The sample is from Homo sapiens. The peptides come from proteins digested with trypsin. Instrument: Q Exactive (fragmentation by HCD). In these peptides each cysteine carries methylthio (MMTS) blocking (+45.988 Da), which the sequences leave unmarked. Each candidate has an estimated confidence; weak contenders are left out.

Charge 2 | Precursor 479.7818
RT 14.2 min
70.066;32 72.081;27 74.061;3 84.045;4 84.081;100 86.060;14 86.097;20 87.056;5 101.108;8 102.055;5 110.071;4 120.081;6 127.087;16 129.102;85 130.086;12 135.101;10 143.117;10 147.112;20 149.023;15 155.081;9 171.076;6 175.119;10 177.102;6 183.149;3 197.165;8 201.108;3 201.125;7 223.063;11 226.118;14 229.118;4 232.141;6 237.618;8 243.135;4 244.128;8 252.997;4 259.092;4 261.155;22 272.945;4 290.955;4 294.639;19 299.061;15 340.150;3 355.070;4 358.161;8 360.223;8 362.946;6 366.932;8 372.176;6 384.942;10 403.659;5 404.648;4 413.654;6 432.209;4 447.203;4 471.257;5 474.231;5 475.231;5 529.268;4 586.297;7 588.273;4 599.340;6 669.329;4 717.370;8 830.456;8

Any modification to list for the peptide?
No modification to report.

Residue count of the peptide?
Residue count: 8.

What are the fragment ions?
147.112 y1 +K | 261.155 y2 +N | 360.223 y3 +V | 717.370 y6 +EEV | 830.456 y7 +L | 599.340 b5 | 129.102 y1-H2O | 130.086 y1-NH3 | 244.128 y2-NH3 | 101.108 a1 | 340.150 internal EEV-H2O | 358.161 internal EEV | 372.176 internal LEE | 72.081 V immonium | 84.045 E-H2O immonium | 84.081 K-NH3 immonium | 86.097 L/I immonium | 87.056 N immonium | 102.055 E immonium

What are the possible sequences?
KLEEVVNK
Confidence in the match: near certain
Could also be: none

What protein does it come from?
Zinc finger CCCH domain-containing protein 15 (ZC3H15, Q8WU90), residues 157 to 164.

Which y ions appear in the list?
y1, y2, y3, y6 and y7.